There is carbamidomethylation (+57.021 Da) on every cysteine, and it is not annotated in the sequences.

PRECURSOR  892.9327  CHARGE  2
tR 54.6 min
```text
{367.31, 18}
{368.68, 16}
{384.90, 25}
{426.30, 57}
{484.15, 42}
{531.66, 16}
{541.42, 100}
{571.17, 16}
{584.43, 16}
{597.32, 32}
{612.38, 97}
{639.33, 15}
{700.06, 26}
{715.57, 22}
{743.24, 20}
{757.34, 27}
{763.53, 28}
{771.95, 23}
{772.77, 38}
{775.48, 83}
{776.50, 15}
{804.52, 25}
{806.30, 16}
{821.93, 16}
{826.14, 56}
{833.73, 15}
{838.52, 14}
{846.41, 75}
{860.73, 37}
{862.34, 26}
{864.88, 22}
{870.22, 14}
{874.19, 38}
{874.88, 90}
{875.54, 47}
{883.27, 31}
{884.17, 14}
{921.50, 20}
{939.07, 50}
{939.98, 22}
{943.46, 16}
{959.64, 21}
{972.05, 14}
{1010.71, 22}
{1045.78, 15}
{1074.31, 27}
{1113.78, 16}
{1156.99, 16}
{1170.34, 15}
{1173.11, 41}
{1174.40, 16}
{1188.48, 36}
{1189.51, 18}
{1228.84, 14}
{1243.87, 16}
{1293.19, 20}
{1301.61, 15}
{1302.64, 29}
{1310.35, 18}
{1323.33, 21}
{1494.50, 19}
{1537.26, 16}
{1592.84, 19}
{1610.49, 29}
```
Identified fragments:
ion	m/z
y4	541.42
b6	612.38
b7	775.48
b8	846.41
y8	939.07
y10	1173.11
b15	1610.49
b7-H2O or b14++	757.34
y12++	700.06
y3	384.90
y8 isotope	939.98
b7 isotope	776.50
Rank 1: EEAGKPYADGEN(-nh3)RLPR
Conf.: 30%

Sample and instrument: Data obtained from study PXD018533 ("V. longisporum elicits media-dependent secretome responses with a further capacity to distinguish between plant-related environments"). The sample is from Verticillium longisporum. Conditions of this sample: strain: Vl43; material: culture supernatant (exoproteome); medium: simulated xylem medium; time: 4 days in test medium after 4 days pre-culture. Protease: trypsin. Fragmentation by CID; spectra measured on LTQ Orbitrap Velos. MS2 resolution: low (0.5 m/z tolerance).